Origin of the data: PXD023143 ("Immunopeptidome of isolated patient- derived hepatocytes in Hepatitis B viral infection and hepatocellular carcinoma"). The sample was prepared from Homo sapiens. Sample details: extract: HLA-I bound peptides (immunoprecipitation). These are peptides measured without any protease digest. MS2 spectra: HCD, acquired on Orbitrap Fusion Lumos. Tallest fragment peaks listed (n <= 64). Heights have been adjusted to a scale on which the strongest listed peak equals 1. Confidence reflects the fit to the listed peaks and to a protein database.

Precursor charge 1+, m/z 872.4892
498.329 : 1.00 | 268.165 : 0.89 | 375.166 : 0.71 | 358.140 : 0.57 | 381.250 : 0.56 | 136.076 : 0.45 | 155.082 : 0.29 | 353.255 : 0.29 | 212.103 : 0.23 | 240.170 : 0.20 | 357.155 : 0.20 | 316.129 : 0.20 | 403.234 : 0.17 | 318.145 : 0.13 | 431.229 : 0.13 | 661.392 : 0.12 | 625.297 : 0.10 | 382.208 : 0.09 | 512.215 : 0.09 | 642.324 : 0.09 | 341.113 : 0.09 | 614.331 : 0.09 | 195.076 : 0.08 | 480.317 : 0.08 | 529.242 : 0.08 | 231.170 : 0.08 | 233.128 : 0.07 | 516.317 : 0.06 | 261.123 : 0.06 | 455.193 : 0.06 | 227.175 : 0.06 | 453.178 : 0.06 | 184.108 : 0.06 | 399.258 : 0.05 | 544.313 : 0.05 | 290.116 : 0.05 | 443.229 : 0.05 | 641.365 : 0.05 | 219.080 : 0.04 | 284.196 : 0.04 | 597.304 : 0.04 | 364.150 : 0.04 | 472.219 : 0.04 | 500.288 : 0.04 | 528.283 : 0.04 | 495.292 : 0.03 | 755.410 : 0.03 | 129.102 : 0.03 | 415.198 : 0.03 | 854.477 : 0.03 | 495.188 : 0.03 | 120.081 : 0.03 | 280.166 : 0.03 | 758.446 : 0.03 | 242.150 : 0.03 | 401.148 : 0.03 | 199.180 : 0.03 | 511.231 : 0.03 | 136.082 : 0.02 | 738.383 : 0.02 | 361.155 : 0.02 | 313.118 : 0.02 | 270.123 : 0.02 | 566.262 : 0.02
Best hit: NPYPGILV
Probability: 99%
Elemental formula: C42H65N9O11
Bond coverage: 7 of 7
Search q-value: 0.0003
Protein: Macrophage colony-stimulating factor 1 receptor (CSF1R, P07333)
Protein's organism: Homo sapiens
Measured neutral mass: 871.482 Da
Fragment assignments: {"136.076": "immonium Y", "184.108": "a_2+", "212.103": "b_2+", "231.170": "y_2+", "268.165": "internal-PGI", "284.196": "internal-GIL", "318.145": "internal-YPG", "375.166": "b_3+", "381.250": "internal-PGIL", "415.198": "internal-PYPG", "431.229": "internal-YPGI", "455.193": "b_4-NH3+", "472.219": "b_4+", "498.329": "y_5+", "511.231": "b_5-H2O+", "512.215": "b_5-NH3+", "528.283": "internal-PYPGI", "529.242": "b_5+", "614.331": "a_6+", "625.297": "b_6-NH3+", "641.365": "internal-PYPGIL", "642.324": "b_6+", "661.392": "y_6+", "738.383": "b_7-NH3+", "755.410": "b_7+", "758.446": "y_7+", "854.477": "precursor-H2O+"}